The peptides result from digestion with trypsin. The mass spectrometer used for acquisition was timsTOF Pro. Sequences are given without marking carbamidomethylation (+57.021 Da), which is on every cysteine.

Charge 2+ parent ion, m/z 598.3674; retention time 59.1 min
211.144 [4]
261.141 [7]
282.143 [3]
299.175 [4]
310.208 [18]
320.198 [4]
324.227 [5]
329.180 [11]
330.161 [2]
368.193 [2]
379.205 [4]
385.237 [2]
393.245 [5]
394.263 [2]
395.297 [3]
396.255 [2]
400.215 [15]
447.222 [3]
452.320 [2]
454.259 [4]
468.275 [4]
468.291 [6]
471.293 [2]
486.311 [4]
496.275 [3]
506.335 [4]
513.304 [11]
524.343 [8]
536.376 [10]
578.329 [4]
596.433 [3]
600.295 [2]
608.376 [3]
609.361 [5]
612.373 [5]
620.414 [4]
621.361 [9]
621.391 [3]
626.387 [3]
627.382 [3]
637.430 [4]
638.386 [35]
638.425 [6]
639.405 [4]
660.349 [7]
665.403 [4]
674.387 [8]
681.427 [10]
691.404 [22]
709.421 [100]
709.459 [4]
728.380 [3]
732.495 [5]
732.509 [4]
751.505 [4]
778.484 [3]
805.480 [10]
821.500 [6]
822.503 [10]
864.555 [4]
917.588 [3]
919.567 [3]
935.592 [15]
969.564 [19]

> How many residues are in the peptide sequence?
Peptide length = 11 residues.

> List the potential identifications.
LIPLVTLNALE
Assignment confidence: 0.99

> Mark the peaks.
y2: 261.141
b3: 324.227
b5: 536.376
b6: 637.430
y6: 660.349
b7-H2O: 732.495
b8: 864.555
b9-H2O: 917.588
b9: 935.592
y9: 969.564

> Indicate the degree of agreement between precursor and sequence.
Referenced to the computed m/z of 598.3685, the error is -1.8 ppm.

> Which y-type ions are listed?
y2, y6 and y9.

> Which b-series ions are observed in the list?
b3, b5, b6, b8 and b9.